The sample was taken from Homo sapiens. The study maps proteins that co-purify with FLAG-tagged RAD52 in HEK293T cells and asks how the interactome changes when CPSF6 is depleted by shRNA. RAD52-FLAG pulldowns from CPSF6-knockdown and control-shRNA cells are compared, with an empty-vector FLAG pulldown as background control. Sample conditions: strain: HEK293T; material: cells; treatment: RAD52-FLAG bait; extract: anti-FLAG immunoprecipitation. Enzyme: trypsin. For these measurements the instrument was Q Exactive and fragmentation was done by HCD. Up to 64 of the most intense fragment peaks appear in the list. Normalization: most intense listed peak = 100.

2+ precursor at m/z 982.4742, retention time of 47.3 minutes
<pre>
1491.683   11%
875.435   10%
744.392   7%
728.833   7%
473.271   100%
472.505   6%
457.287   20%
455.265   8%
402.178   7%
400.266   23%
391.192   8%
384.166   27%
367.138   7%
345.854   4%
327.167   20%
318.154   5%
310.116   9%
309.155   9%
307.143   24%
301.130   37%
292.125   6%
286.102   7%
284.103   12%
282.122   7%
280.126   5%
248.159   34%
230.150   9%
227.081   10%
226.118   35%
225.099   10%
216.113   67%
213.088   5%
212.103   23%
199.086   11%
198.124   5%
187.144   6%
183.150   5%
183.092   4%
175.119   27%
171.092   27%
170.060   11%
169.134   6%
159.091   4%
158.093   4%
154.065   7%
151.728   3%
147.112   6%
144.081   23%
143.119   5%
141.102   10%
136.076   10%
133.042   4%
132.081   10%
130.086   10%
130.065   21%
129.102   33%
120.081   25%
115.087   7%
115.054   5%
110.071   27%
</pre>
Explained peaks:
| m/z | ion |
|---|---|
| 147.112 | y1 |
| 248.159 | y2 |
| 473.271 | y4 |
| 744.392 | y6 |
| 875.435 | y7 |
| 301.130 | b2 |
| 402.178 | b3 |
| 1491.683 | b12 |
| 129.102 | y1-H2O |
| 130.086 | y1-NH3 |
| 230.150 | y2-H2O |
| 455.265 | y4-H2O |
| 384.166 | b3-H2O |
| 216.113 | a1 |
| 309.155 | int. PQT-H2O |
| 327.167 | int. PQT |
| 133.042 | Imm-C(cam) |
| 159.091 | Imm-W |
Match: (cam)-WGTLTDC(cam)VVMRDPQTK (35%)
Observed mass: 1962.934 Da